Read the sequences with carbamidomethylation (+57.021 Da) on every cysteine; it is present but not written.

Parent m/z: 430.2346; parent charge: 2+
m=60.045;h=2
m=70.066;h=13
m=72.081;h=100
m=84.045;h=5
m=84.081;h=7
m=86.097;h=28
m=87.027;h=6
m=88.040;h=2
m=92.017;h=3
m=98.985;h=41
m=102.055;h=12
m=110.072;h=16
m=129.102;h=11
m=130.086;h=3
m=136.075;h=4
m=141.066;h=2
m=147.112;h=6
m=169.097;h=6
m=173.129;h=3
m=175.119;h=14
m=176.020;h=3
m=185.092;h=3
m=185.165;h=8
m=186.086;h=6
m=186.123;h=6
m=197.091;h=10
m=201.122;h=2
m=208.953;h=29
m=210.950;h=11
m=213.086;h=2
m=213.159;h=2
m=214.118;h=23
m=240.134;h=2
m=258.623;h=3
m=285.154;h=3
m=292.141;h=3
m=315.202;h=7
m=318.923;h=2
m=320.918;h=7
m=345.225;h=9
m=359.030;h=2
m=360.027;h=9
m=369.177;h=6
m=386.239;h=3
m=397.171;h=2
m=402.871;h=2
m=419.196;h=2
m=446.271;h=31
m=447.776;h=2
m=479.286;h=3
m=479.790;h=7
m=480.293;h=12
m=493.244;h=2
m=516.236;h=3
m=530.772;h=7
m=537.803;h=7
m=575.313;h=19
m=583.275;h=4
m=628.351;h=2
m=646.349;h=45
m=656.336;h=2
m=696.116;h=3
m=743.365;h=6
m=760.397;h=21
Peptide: VNAQ[Deamidated]TAVR
Confidence: 99%
Elemental formula: C35H62N12O13 | Calculated mass: 858.4559 Da | Mass error: -1.5 ppm | Intensity explained: 47% | Cleavages seen: 6 of 7 | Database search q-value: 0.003 | Protein match: Myomesin 2 (Myom2, Q14BI5) | Residues: 559-566 | Measured neutral mass: 858.455 Da
Fragment ions: imm. V at 72.081, y1 at 175.119, NA internal at 186.086, a2 at 186.123, b2-NH3 at 197.091, b2 at 214.118, b3 at 285.154, y3 at 345.225, b4-NH3 at 397.171, y4 at 446.271, y5 at 575.313, y6 at 646.349, y7-NH3 at 743.365, y7 at 760.397

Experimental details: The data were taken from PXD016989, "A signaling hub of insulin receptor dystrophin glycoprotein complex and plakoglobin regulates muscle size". The sample is from Mus musculus. Anion exchange (Resource Q) peak fraction of mouse muscle plakoglobin complexes; SDS-PAGE, in-gel reduction, carbamidomethylation, trypsin digestion; C18 reverse-phase nanoLC, Q Exactive Plus, positive mode, top-10 HCD. The sample: extract: anion exchange (Resource Q) protein complex fraction, SDS-PAGE lane in-gel digest. Proteins were cut into peptides with trypsin. The experiment used HCD for fragmentation.